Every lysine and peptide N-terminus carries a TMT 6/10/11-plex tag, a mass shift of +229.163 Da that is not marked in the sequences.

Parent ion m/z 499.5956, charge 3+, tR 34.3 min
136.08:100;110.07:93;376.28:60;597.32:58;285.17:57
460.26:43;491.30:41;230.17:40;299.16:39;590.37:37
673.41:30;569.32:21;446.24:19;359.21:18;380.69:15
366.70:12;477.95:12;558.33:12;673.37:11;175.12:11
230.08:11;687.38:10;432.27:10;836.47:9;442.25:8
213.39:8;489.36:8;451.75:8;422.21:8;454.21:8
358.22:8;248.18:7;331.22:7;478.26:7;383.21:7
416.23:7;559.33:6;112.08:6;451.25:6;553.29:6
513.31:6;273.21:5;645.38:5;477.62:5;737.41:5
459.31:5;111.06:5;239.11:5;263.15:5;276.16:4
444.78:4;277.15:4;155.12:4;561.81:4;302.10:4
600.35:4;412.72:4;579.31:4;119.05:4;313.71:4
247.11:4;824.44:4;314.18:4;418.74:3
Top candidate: ETHYM(ox)VDK
Probability correct: 99%
Close rivals: none found
Formula: C60[13C]8H107N13[15N]2O20S; Precursor error: -6.5 ppm; Explained intensity: 66%; Cleavages seen: 7 of 7; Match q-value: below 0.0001; From protein: Titin (TTN, A0A5F5PKC5); Protein's organism: Equus caballus; Residues the ladder does not order: none
Labelled peaks:
136.08:100 (Y immonium);110.07:93 (H immonium);376.28:60 (y1);597.32:58 (b3);285.17:57 (n/a)
460.26:43 (b2);491.30:41 (y2);230.17:40 (whole tag);299.16:39 (b3(2+));590.37:37 (y3)
673.41:30 (y4-64);569.32:21 (a3);446.24:19 (n/a);359.21:18 (b1);380.69:15 (b4(2+))
366.70:12 (n/a);477.95:12 (n/a);558.33:12 (n/a);673.37:11 (n/a);175.12:11 (n/a)
230.08:11 (n/a);687.38:10 (n/a);432.27:10 (a2);836.47:9 (y5-64);442.25:8 (b2-18)
213.39:8 (n/a);489.36:8 (n/a);451.75:8 (n/a);422.21:8 (n/a);454.21:8 (b5(2+))
358.22:8 (n/a);248.18:7 (n/a);331.22:7 (a1);478.26:7 (p-64(3+));383.21:7 (n/a)
416.23:7 (n/a);559.33:6 (n/a);112.08:6 (n/a);451.25:6 (n/a);553.29:6 (n/a)
513.31:6 (n/a);273.21:5 (n/a);645.38:5 (n/a);477.62:5 (n/a);737.41:5 (y4)
459.31:5 (n/a);111.06:5 (n/a);239.11:5 (internal TH);263.15:5 (n/a);276.16:4 (n/a)
444.78:4 (n/a);277.15:4 (n/a);155.12:4 (n/a);561.81:4 (n/a);302.10:4 (n/a)
600.35:4 (n/a);412.72:4 (n/a);579.31:4 (b3-18);119.05:4 (n/a);313.71:4 (n/a)
247.11:4 (n/a);824.44:4 (n/a);314.18:4 (n/a);418.74:3 (n/a)

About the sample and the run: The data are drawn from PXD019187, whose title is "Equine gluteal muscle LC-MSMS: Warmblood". Organism: Equus caballus. The sample: strain: Warmblood; material: gluteus medius muscle; mixed groups: myofibrillar myopathy and control horses in one TMT10 set; extract: RIPA buffer protein extract, tryptic peptides. Proteolysis was carried out with trypsin. The instrument used was Q Exactive HF.